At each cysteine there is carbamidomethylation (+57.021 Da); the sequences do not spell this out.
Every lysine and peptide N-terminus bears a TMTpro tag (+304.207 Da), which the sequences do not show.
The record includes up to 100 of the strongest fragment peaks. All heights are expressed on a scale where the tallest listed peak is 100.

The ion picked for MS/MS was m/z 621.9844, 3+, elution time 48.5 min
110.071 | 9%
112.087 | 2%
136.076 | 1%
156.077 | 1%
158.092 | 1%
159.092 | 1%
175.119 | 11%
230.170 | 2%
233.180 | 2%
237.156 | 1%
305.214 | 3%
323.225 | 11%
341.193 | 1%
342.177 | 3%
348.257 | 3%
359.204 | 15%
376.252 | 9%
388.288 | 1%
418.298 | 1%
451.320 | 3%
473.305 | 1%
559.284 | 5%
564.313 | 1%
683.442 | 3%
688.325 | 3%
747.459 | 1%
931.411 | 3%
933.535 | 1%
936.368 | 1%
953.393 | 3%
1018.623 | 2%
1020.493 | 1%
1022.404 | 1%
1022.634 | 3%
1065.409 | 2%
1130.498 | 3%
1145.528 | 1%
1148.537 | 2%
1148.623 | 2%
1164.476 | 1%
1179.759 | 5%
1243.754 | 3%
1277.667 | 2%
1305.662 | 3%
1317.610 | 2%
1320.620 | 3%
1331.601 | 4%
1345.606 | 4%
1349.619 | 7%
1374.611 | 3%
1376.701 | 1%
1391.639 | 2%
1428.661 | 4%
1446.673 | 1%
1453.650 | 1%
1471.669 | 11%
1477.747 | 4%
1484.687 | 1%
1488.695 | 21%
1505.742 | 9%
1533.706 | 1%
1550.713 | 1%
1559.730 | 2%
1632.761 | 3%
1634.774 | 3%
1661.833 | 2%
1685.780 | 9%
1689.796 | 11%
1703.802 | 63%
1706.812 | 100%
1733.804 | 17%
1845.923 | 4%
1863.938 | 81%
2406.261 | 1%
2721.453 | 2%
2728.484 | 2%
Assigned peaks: parent at 1863.938, y13 at 1488.695, y3 at 359.204, y13-NH3 at 1471.669, y1 at 175.119, b1 at 376.252, b11 at 1505.742, y5 at 559.284, a11 at 1477.747, whole tag at 305.214, y3-NH3 at 342.177, b4 at 683.442, y12-NH3 at 1374.611, b9 at 1305.662, y6 at 688.325, y8 at 931.411, a1 at 348.257, imm. R-NH3 at 112.087, y12 at 1391.639, a9 at 1277.667, y9-NH3 at 1065.409, y10-NH3 at 1164.476, b6 at 933.535, b10 at 1376.701, y1-NH3 at 158.092, b2 at 473.305, y3-H2O at 341.193
Hits:
1) APPLVENEEAEPSR + a sodium ion in place of a proton (+21.982 Da) (site open)	0.90

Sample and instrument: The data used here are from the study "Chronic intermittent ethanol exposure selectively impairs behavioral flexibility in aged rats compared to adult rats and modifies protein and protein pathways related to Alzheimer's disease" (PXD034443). Biological source: Rattus norvegicus. Recorded for this sample: material: hippocampus; time: aged (70 weeks old at start); tmt mix: ethanol gavage and water gavage rats; fraction: 11. Proteins were proteolysed with trypsin. Note that the instrument was Q Exactive HF.